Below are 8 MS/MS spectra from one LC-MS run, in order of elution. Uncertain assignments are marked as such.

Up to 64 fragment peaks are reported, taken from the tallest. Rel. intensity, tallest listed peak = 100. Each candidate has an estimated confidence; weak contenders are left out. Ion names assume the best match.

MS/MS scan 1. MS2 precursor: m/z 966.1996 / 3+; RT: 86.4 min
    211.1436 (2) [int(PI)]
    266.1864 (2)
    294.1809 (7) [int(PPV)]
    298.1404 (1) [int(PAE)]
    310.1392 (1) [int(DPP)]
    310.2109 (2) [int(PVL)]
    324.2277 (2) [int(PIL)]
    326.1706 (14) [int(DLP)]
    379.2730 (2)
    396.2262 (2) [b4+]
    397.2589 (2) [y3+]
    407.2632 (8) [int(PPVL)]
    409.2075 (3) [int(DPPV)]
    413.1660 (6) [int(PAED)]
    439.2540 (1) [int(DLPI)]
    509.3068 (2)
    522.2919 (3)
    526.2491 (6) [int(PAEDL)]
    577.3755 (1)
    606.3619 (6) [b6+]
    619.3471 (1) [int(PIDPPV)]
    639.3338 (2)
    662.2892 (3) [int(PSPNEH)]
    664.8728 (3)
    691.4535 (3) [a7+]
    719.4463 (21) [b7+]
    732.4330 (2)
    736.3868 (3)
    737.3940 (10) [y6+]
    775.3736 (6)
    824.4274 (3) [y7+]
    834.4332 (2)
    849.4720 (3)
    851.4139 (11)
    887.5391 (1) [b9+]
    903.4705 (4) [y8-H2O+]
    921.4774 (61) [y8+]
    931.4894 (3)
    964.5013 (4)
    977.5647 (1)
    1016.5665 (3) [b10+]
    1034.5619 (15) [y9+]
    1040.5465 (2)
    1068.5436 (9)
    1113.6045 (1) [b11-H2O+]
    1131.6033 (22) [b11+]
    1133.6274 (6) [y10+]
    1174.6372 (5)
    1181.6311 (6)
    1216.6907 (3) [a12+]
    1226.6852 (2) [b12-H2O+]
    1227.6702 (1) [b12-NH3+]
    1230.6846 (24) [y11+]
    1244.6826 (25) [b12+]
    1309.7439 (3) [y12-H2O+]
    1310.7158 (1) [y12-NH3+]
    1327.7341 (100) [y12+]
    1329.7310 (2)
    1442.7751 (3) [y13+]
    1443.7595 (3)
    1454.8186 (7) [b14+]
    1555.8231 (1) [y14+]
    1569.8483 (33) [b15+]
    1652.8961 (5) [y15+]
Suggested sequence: LN(-nh3)GKPILPAEDLPIDPPVLPSPNEHIK 70%

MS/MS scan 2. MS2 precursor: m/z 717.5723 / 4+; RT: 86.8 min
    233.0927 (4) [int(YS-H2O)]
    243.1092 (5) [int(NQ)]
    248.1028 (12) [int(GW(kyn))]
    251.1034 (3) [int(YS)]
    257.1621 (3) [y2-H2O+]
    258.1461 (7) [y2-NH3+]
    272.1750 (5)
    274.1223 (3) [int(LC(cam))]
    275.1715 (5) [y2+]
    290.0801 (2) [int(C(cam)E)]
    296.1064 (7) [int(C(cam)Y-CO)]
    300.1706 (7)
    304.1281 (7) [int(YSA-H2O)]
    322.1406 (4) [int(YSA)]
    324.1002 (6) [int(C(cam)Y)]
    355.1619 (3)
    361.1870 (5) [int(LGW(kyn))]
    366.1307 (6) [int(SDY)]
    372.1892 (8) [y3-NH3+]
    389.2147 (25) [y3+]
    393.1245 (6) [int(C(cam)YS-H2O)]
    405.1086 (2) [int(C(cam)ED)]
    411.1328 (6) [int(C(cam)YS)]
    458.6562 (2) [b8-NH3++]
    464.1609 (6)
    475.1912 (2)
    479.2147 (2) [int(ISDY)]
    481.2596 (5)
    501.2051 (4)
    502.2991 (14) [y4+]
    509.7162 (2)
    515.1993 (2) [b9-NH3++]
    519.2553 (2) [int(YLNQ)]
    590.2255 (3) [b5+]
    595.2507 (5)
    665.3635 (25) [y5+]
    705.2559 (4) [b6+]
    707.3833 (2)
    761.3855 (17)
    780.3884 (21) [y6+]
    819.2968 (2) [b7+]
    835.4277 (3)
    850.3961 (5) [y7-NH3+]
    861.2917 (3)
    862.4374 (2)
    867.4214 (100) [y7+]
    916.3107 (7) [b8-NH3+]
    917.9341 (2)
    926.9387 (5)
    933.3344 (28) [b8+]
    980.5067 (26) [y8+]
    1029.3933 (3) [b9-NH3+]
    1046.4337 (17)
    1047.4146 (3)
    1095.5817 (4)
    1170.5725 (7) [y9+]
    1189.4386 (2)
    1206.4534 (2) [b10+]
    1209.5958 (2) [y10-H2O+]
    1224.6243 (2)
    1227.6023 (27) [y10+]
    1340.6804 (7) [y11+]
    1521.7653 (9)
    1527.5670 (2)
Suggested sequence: GKC(cam)EDDNNLC(cam)YSALGW(kyn)ISDYLNQK 90%
Elemental formula: C121H183N33O44S2
Mass error: +2.2 ppm
Species: Sordaria macrospora
Residues the ladder does not order: G1-D5, L9-C10, Y11-A13, Q23-K24

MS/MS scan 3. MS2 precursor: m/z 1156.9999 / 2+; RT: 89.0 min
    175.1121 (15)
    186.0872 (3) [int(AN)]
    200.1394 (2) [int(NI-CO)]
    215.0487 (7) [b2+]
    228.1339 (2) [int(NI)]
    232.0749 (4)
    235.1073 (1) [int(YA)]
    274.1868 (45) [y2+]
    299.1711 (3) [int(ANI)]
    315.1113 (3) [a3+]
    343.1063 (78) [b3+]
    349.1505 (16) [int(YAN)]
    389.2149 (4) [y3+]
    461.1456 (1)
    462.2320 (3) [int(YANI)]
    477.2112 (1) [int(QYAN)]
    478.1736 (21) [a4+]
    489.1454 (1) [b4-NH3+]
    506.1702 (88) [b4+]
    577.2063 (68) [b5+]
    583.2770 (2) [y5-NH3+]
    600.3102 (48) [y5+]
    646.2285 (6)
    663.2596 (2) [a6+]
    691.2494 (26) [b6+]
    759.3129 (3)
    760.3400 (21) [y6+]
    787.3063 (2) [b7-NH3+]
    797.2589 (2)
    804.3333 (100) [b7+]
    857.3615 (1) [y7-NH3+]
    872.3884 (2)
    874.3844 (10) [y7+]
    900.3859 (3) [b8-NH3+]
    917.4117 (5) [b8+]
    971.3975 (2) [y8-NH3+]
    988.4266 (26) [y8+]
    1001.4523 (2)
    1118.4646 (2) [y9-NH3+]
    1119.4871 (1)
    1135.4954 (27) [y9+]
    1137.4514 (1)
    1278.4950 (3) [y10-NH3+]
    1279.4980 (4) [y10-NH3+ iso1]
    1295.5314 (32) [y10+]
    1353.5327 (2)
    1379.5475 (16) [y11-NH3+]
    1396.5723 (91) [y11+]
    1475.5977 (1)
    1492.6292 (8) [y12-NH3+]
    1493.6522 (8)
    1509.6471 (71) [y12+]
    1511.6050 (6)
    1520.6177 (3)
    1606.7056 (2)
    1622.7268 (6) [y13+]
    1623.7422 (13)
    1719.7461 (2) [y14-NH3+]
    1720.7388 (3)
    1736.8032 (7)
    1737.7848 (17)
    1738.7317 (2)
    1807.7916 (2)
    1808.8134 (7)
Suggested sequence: C(pyrocam)AQYANIITC(cam)FNNC(cam)PNDVR 75%

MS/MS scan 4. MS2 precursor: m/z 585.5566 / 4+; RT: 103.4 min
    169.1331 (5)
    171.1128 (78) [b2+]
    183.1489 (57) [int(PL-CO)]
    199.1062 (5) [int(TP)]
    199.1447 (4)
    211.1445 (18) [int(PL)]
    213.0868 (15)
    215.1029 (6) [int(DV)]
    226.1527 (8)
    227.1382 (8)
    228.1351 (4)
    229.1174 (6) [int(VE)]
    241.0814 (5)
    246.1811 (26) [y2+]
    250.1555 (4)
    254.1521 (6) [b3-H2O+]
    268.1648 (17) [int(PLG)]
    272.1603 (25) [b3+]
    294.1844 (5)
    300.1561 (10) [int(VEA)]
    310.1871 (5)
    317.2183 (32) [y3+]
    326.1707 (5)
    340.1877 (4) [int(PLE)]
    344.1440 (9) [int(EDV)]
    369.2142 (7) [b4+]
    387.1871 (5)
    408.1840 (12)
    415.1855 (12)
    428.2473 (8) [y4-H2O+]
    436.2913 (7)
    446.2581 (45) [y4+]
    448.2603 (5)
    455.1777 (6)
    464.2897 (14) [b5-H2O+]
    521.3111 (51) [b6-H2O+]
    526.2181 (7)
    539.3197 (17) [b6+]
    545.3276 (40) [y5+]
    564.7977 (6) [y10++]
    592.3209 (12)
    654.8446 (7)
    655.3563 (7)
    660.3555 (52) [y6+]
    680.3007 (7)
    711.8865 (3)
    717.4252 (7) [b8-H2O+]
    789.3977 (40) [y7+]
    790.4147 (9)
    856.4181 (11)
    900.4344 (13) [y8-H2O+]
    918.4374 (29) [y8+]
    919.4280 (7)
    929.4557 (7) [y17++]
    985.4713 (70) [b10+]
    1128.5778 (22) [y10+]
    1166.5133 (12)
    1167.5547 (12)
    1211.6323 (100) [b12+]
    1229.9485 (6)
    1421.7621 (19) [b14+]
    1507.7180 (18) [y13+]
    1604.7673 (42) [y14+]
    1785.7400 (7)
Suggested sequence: GITPLGPVPDILPLEEDVEAVK with a calcium ion in place of two protons (+37.947 Da) (unlocalised) 90%
Species: Sordaria macrospora

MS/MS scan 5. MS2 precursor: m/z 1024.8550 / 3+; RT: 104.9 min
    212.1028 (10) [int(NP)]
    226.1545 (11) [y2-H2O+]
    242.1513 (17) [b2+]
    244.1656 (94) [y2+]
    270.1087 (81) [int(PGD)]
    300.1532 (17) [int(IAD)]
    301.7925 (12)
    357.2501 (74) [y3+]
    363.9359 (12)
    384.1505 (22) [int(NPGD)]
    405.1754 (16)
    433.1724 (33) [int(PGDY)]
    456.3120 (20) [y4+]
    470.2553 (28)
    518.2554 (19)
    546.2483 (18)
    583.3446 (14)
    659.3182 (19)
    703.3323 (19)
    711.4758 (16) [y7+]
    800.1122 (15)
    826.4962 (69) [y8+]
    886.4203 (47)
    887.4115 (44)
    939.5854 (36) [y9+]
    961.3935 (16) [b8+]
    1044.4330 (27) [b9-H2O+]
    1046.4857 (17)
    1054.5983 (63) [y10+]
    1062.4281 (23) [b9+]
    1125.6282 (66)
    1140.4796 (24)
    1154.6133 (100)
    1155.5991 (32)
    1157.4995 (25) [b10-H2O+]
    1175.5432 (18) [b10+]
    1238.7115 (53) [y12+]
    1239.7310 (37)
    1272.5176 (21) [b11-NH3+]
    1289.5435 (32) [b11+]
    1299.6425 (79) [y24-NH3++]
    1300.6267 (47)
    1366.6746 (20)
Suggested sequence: LQTDEQDMTINPGDYIIADIN(deam)GVVVLPK 90%
Elemental formula: C135H218N32O47S
Mass error: +1.9 ppm
Species: Sordaria macrospora
Residues the ladder does not order: L1-Q2, T3-M8, P12-I16, I17-A18, G22-V24, P27-K28

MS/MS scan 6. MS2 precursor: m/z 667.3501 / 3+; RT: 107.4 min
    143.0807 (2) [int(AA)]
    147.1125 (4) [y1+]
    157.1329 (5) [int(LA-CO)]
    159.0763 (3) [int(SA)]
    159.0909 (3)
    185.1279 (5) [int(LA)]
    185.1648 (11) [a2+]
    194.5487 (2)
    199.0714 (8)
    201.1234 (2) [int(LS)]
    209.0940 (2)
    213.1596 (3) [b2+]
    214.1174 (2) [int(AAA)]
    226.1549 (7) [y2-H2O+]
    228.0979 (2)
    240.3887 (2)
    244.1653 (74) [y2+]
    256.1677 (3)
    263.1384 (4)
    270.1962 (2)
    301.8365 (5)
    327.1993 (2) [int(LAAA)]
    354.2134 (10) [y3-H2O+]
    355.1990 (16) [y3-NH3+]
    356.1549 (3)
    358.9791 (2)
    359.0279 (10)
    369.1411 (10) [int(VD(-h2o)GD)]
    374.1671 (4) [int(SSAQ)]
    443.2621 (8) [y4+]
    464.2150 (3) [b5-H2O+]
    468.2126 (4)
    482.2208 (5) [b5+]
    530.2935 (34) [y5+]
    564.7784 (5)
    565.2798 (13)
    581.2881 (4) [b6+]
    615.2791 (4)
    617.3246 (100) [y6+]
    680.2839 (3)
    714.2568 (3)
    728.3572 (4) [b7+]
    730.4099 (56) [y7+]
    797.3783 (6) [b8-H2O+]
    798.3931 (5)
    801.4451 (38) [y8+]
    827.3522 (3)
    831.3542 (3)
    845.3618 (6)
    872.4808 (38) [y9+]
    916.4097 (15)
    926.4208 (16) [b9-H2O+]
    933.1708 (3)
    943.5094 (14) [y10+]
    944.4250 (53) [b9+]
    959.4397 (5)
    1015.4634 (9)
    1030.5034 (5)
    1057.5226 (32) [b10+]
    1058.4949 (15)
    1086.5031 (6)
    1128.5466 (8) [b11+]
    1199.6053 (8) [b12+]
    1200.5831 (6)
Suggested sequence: IVD(-h2o)GDVFSELAAALSSAQPK 45%; IVDGD(-h2o)VFSELAAALSSAQPK 45%
Too few site-determining ions to place the modification firmly.
Species: Sordaria macrospora

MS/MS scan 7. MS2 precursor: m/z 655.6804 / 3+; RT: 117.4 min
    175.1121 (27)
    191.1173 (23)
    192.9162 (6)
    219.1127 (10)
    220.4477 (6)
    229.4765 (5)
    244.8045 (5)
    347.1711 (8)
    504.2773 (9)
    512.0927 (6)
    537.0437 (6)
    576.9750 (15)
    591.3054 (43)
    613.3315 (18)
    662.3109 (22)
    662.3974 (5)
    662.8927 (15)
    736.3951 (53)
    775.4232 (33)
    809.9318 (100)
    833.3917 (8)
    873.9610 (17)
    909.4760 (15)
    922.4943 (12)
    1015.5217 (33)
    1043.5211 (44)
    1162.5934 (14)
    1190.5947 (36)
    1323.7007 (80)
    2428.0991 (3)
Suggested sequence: unassigned

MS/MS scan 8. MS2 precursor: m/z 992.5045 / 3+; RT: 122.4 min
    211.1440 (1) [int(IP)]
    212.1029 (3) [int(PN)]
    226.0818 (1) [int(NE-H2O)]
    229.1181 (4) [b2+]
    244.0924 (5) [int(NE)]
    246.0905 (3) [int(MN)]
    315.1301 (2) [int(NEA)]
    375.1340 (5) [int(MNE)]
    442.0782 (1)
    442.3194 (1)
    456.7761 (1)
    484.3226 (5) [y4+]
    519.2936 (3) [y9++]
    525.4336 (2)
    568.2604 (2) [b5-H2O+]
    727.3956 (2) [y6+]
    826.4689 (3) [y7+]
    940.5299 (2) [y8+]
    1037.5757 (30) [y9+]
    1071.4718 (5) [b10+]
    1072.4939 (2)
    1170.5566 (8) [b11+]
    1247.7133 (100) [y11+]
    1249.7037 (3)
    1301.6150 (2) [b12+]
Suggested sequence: N(deam)LIEDLGDEAVMNEAIPLPNVNEPVLR 85%
Elemental formula: C129H211N33O45S
Mass error: -1.4 ppm
Species: Sordaria macrospora
Residues the ladder does not order: N1-L2, I3-A10, N13-I16, P17-L18, N22-E23, P24-R27

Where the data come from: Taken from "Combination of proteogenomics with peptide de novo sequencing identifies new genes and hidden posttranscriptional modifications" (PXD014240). The biological material was derived from Sordaria macrospora. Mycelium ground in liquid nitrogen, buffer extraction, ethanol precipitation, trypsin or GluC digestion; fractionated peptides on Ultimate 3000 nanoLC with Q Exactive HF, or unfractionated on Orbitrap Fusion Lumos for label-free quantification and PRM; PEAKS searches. Sample details: strain: R19027 (wild type); genotype: wild type; genome: PRJNA391581; material: mycelium; time: 7 days; medium: BMM liquid medium; method: trypsin digestion, pH 8. Digestion enzyme: trypsin.